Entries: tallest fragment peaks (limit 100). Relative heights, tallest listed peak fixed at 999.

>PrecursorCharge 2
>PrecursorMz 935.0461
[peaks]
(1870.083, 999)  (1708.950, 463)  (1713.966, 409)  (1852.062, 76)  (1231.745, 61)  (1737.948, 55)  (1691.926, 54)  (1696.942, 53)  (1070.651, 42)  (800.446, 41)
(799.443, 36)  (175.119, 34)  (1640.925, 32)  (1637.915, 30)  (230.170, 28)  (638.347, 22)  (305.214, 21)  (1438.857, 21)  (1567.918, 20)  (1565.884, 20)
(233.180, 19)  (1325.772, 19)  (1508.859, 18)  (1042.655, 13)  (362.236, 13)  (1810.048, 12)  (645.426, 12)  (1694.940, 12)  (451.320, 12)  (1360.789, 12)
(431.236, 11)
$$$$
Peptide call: (+304.21)-GFEK(+304.21)PSAIQQR
Confidence: 0.90
Not ruled out: none
Chemical formula: C71[13C]14H139N19[15N]4O23; Intensity explained: 11%; Cleavages seen: 7 of 10; Measured neutral mass: 1868.078 Da; Residues the ladder does not order: P5-A7
Fragment ions:
175.12  y1
305.21  whole tag
362.24  b1
431.24  y3
638.35  b3
799.44  y7
1042.66  a4
1070.65  b4
1231.75  y8
1325.77  b7
1360.79  y9
1438.86  b8

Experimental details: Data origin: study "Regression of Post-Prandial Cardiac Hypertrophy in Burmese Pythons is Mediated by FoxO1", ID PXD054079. The sample derives from Python bivittatus. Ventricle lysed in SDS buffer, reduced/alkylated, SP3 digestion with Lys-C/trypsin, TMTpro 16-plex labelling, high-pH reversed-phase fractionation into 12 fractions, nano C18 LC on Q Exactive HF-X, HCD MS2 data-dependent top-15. Conditions of this sample: material: heart ventricle tissue; mixed: pooled feeding timepoints (TMT multiplex). Cleavage enzyme: trypsin. Instrument of acquisition: Q Exactive HF-X. Note that fragments of known charge are reported as if singly charged.